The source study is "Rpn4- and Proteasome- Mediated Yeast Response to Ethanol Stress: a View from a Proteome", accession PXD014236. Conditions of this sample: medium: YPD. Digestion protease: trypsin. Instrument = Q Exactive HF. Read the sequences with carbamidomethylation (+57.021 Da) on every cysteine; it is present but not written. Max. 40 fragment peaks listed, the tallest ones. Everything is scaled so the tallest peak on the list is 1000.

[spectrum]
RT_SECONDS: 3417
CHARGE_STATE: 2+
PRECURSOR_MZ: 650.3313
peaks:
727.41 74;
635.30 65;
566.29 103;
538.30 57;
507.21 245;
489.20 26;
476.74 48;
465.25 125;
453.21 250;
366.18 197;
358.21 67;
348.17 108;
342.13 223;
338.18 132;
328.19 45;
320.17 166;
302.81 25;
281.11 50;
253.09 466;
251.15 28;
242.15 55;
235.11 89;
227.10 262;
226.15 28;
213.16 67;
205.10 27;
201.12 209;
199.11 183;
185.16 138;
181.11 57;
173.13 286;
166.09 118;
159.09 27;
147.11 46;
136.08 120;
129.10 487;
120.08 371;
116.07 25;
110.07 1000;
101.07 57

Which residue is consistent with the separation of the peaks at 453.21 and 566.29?
Between the peaks lies a gap of 113.08, matching leucine or isoleucine (L/I), for which the residue mass is 113.08.

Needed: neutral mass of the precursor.
1298.648 Da = 2 × (m/z − 1.00728).

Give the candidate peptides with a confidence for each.
  SLHDIVKPEDF | 0.99

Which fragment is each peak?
{"110.07": "imm. H", "120.08": "imm. F", "166.09": "y1", "173.13": "a2", "185.16": "int IV-CO", "199.11": "int PE-CO", "201.12": "b2", "213.16": "int IV", "226.15": "int KP", "227.10": "int PE", "251.15": "int LH", "253.09": "int HD", "281.11": "y2", "320.17": "b3-H2O", "328.19": "int DIV", "338.18": "b3", "342.13": "int PED", "366.18": "int LHD", "453.21": "b4", "465.25": "int HDIV", "489.20": "y4-H2O", "507.21": "y4", "538.30": "a5", "566.29": "b5", "635.30": "y5"}

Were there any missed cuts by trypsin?
No site was missed.